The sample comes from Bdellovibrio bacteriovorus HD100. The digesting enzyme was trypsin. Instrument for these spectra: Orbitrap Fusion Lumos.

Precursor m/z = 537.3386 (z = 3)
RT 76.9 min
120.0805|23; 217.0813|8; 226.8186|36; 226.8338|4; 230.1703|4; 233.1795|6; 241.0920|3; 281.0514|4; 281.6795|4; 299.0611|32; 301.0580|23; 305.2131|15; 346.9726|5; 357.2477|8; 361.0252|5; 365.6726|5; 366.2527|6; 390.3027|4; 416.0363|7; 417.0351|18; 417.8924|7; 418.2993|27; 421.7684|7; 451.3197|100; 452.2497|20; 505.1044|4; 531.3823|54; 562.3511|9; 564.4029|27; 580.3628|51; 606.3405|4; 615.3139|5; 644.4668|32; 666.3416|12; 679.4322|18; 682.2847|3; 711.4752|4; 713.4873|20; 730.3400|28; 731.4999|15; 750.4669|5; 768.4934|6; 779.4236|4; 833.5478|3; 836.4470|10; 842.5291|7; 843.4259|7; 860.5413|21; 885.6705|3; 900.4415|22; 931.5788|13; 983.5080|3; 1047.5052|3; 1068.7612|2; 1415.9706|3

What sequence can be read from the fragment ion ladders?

The precursor at m/z 537.3386, charge 3+, has a neutral mass of 1608.994 Da.

y series, C-terminal residue first, counted from water plus a proton (19.018):
y1 451.3197: +432.3019 = K(+304.21)
y2 580.3628: +129.0431 = E
y3 679.4322: +99.0694 = V
y4 750.4669: +71.0347 = A
From: last y ion; to: whole peptide (MH+); difference: 859.53 = residues not identified by this step

b series from the N-terminal end, starting value H+ (1.007):
b1 418.2993: +417.2920 = L/I with the terminal +304.21
b2 531.3823: +113.0830 = L/I
b3 644.4668: +113.0845 = L/I
b4 731.4999: +87.0331 = S
b5 860.5413: +129.0414 = E
b6 931.5788: +71.0375 = A
From the last b ion to the whole peptide (MH+ - H2O): 660.41 = residues not identified by this step

The match is [TMTpro]-ILLSEAVEK[TMTpro] (calculated mass 1608.995 Da). The mass differences alone cannot distinguish L from I.

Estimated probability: 0.99
Assignments: {"y1": 451.3197, "y2": 580.3628, "y3": 679.4322, "y4": 750.4669, "b1": 418.2993, "b2": 531.3823, "b3": 644.4668, "b4": 731.4999, "b5": 860.5413, "b6": 931.5788, "y2-H2O": 562.3511, "y2-H2O^2": 281.6795, "b4-H2O": 713.4873, "b5-H2O": 842.5291, "a1": 390.3027, "int. SE": 217.0813, "cleaved tag": 305.2131}